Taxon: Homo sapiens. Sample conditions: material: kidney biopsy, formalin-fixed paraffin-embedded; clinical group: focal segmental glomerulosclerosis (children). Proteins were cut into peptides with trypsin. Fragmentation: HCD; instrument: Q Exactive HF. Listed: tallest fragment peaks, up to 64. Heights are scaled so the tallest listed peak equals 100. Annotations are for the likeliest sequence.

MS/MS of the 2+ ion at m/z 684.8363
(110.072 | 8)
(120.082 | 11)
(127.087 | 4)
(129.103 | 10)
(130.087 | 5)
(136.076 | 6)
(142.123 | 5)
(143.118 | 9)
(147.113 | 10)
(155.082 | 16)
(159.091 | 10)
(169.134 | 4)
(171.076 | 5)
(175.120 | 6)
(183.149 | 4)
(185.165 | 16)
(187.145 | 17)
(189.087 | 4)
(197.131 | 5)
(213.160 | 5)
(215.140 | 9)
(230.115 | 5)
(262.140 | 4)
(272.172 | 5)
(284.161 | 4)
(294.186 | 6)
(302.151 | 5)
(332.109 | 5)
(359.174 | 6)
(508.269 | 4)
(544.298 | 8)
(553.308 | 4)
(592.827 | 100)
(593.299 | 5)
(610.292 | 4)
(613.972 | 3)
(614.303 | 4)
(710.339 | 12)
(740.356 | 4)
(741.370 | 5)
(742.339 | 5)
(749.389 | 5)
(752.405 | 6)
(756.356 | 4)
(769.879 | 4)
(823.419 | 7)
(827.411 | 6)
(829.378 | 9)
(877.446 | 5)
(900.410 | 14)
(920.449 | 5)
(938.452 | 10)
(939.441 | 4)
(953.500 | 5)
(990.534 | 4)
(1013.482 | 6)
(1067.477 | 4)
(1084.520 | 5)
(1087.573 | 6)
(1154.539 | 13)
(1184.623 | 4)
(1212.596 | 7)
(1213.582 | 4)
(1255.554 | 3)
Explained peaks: 147.11 -> y1; 294.19 -> y2; 508.27 -> y4; 710.34 -> y6; 823.42 -> y7; 938.45 -> y8; 1067.48 -> y9; 1154.54 -> y10; 1255.55 -> y11; 215.14 -> b2; 129.10 -> y1-H2O; 130.09 -> y1-NH3; 920.45 -> y8-H2O; 197.13 -> b2-H2O; 284.16 -> b3-H2O; 187.15 -> a2; 332.11 -> int SED; 120.08 -> imm. F
Plausible peptides:
  LTSEDLSDDVFK (0.99)
Elemental formula: C59H93N13O24
Calculated monoisotopic mass: 1367.6456 Da
Bonds covered: 9 of 11
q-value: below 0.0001
Source protein: Dimethylglycine dehydrogenase, mitochondrial (DMGDH, Q9UI17)
Position in protein: 644-655
Species: Homo sapiens
Order not shown by the fragments: S7-D8, D9-V10